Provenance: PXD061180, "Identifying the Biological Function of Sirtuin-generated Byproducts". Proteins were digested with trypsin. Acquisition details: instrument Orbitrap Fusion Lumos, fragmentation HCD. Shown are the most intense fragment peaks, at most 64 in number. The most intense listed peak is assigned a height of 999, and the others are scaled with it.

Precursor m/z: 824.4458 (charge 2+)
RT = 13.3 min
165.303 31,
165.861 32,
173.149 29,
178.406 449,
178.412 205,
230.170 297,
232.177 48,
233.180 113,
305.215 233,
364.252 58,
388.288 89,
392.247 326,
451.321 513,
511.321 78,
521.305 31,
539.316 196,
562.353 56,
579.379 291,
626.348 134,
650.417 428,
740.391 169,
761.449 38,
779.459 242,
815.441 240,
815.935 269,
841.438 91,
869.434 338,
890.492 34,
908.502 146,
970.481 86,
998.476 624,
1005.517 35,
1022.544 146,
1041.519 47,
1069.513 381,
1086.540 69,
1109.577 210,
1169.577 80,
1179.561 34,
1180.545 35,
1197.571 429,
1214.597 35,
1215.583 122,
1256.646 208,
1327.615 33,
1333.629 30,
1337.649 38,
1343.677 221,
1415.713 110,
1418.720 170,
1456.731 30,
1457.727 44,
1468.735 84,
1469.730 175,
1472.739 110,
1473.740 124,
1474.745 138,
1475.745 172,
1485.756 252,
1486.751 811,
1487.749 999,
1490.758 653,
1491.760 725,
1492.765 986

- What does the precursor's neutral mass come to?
  The neutral mass is 1646.877 Da, from (m/z − 1.00728) × 2.

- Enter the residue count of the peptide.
  9 amino acid residues.

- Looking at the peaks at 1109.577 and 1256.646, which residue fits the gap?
  The gap is 147.069, which matches phenylalanine (F), residue mass 147.068.

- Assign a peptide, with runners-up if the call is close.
  1) [+304.2071]-SFSNEEAQK[+304.2071] - near certain

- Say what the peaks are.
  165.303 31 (unassigned),
165.861 32 (unassigned),
173.149 29 (unassigned),
178.406 449 (unassigned),
178.412 205 (unassigned),
230.170 297 (unassigned),
232.177 48 (unassigned),
233.180 113 (unassigned),
305.215 233 (tag ion),
364.252 58 (a1),
388.288 89 (unassigned),
392.247 326 (b1),
451.321 513 (y1),
511.321 78 (a2),
521.305 31 (b2-H2O),
539.316 196 (b2),
562.353 56 (y2-NH3),
579.379 291 (y2),
626.348 134 (b3),
650.417 428 (y3),
740.391 169 (b4),
761.449 38 (y4-H2O),
779.459 242 (y4),
815.441 240 (precursor-H2O²⁺),
815.935 269 (precursor-NH3²⁺),
841.438 91 (a5),
869.434 338 (b5),
890.492 34 (y5-H2O),
908.502 146 (y5),
970.481 86 (a6),
998.476 624 (b6),
1005.517 35 (y6-NH3),
1022.544 146 (y6),
1041.519 47 (a7),
1069.513 381 (b7),
1086.540 69 (unassigned),
1109.577 210 (y7),
1169.577 80 (a8),
1179.561 34 (b8-H2O),
1180.545 35 (b8-NH3),
1197.571 429 (b8),
1214.597 35 (unassigned),
1215.583 122 (unassigned),
1256.646 208 (y8),
1327.615 33 (unassigned),
1333.629 30 (unassigned),
1337.649 38 (unassigned),
1343.677 221 (unassigned),
1415.713 110 (unassigned),
1418.720 170 (unassigned),
1456.731 30 (unassigned),
1457.727 44 (unassigned),
1468.735 84 (unassigned),
1469.730 175 (unassigned),
1472.739 110 (unassigned),
1473.740 124 (unassigned),
1474.745 138 (unassigned),
1475.745 172 (unassigned),
1485.756 252 (unassigned),
1486.751 811 (unassigned),
1487.749 999 (unassigned),
1490.758 653 (unassigned),
1491.760 725 (unassigned),
1492.765 986 (unassigned)

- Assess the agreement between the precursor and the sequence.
  From the calculated m/z, 824.4453, an error of +0.6 ppm follows.